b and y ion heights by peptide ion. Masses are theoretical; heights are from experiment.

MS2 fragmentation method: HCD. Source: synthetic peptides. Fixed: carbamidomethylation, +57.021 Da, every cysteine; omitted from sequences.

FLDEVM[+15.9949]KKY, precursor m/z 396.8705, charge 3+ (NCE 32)
464.726 <999> "y(7)++"; 310.176 <549> "y(2)"; 182.081 <529> "y(1)"; 585.307 <519> "y(4)"; 438.271 <480> "y(3)"; 684.375 <440> "y(5)"
521.268 <380> "y(8)++"; 928.444 <300> "y(7)"; 407.212 <290> "y(6)++"; 342.691 <250> "y(5)++"; 261.160 <200> "b(2)"; 813.417 <190> "y(6)"
293.157 <100> "y(4)++"; 376.187 <90> "b(3)"; 505.229 <40> "b(4)"

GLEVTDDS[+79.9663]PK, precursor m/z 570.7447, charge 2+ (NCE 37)
147.113 <999> "y(1)"; 171.113 <919> "b(2)"; 244.166 <659> "y(2)"; 742.266 <609> "y(6)"; 300.155 <340> "b(3)"; 641.218 <260> "y(5)"
841.334 <220> "y(7)"; 526.191 <180> "y(4)"; 411.164 <130> "y(3)"

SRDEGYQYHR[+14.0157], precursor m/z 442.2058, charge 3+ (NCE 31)
545.231 <999> "b(5)"; 489.257 <689> "y(3)"; 708.295 <450> "b(6)"; 326.194 <350> "y(2)"; 189.135 <290> "y(1)"; 617.315 <290> "y(4)"
488.210 <170> "b(4)"; 836.353 <150> "b(7)"; 359.167 <100> "b(3)"; 245.132 <80> "y(3)++"; 163.600 <70> "y(2)++"; 244.140 <30> "b(2)"
309.161 <30> "y(4)++"; 419.204 <20> "y(6)++"; 780.379 <20> "y(5)"; 999.417 <20> "b(8)"; 244.609 <10> "b(4)++"; 273.119 <10> "b(5)++"
390.693 <10> "y(5)++"

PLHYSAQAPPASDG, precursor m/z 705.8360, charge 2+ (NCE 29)
543.241 <999> "y(6)"; 868.431 <979> "b(8)"; 797.394 <170> "b(7)"; 446.188 <140> "y(5)"; 483.246 <140> "b(9)++"; 965.484 <110> "b(9)"
614.278 <90> "y(7)"; 531.772 <80> "b(10)++"; 567.291 <70> "b(11)++"; 434.719 <60> "b(8)++"; 511.266 <60> "b(4)"; 610.807 <50> "b(12)++"
191.066 <40> "y(2)"; 278.098 <40> "y(3)"

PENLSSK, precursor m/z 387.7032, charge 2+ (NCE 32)
677.346 <999> "y(6)"; 321.177 <869> "y(3)"; 147.113 <659> "y(1)"; 341.146 <599> "b(3)"; 548.304 <579> "y(5)"; 234.145 <559> "y(2)"
227.103 <490> "b(2)"; 434.261 <290> "y(4)"; 454.230 <110> "b(4)"; 541.262 <60> "b(5)"

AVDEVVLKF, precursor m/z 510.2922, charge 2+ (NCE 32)
849.472 <999> "y(7)"; 294.181 <859> "y(2)"; 171.113 <769> "b(2)"; 407.265 <470> "y(3)"; 506.334 <320> "y(4)"; 166.086 <310> "y(1)"
286.140 <290> "b(3)"; 415.182 <260> "b(4)"; 514.251 <250> "b(5)"; 605.402 <250> "y(5)"; 734.445 <170> "y(6)"; 613.319 <100> "b(6)"
948.540 <50> "y(8)"; 726.403 <20> "b(7)"; 474.774 <10> "y(8)++"

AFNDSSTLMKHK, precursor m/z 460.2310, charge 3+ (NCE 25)
580.790 <999> "y(10)++"; 654.324 <190> "y(11)++"; 523.769 <150> "y(9)++"; 219.113 <140> "b(2)"; 466.255 <100> "y(8)++"; 284.172 <50> "y(2)"
147.113 <40> "y(1)"; 543.307 <30> "y(4)"; 757.439 <30> "y(6)"; 844.471 <30> "y(7)"; 931.503 <30> "y(8)"; 412.267 <20> "y(3)"
656.391 <20> "y(5)"

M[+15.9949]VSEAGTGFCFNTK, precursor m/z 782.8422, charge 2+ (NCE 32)
247.111 <999> "b(2)"; 1031.462 <719> "y(9)"; 1318.573 <699> "y(12)"; 1102.499 <500> "y(10)"; 873.392 <430> "y(7)"; 334.143 <340> "b(3)"
669.302 <340> "y(5)"; 509.272 <270> "y(4)"; 362.203 <250> "y(3)"; 974.440 <240> "y(8)"; 1231.541 <210> "y(11)"; 816.371 <160> "y(6)"
248.160 <150> "y(2)"; 147.113 <120> "y(1)"; 463.186 <120> "b(4)"; 534.223 <70> "b(5)"; 1417.642 <30> "y(13)"; 591.244 <20> "b(6)"
692.292 <20> "b(7)"

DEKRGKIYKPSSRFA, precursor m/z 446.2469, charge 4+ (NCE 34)
332.674 <999> "y(6)++"; 664.341 <916> "y(6)"; 567.289 <749> "y(5)"; 513.304 <666> "y(13)+++"; 480.257 <361> "y(4)"; 559.819 <333> "b(9)++"
373.549 <278> "b(9)+++"; 245.077 <222> "b(2)"; 495.772 <222> "b(8)++"; 556.318 <194> "y(14)+++"; 478.253 <139> "y(8)++"; 396.722 <111> "y(7)++"
405.900 <111> "b(10)+++"; 414.240 <111> "b(7)++"; 534.795 <111> "y(9)++"; 357.698 <83> "b(6)++"; 434.910 <83> "b(11)+++"; 470.605 <83> "y(12)+++"
714.389 <83> "b(6)"; 393.224 <55> "y(3)"; 529.273 <55> "b(4)"; 792.436 <55> "y(7)"; 827.473 <55> "b(7)"

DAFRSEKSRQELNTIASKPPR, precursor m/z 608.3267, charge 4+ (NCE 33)
655.389 <999> "y(6)"; 369.224 <819> "y(3)"; 584.352 <538> "y(5)"; 831.913 <448> "b(14)++"; 781.390 <333> "b(13)++"; 175.119 <205> "y(1)"
328.198 <192> "y(6)++"; 521.262 <154> "b(13)+++"; 554.945 <154> "b(14)+++"; 497.319 <141> "y(4)"; 724.368 <128> "b(12)++"; 888.455 <128> "b(15)++"
923.974 <102> "b(16)++"; 667.826 <90> "b(11)++"; 292.679 <77> "y(5)++"; 967.490 <77> "b(17)++"; 768.473 <64> "y(7)"; 185.116 <51> "y(3)++"
249.163 <38> "y(4)++"; 272.172 <38> "y(2)"; 384.740 <38> "y(7)++"; 483.248 <38> "b(12)+++"; 187.071 <26> "b(2)"; 539.275 <26> "b(9)++"
645.329 <26> "b(17)+++"; 706.315 <26> "b(6)"; 445.553 <13> "b(11)+++"; 490.241 <13> "b(4)"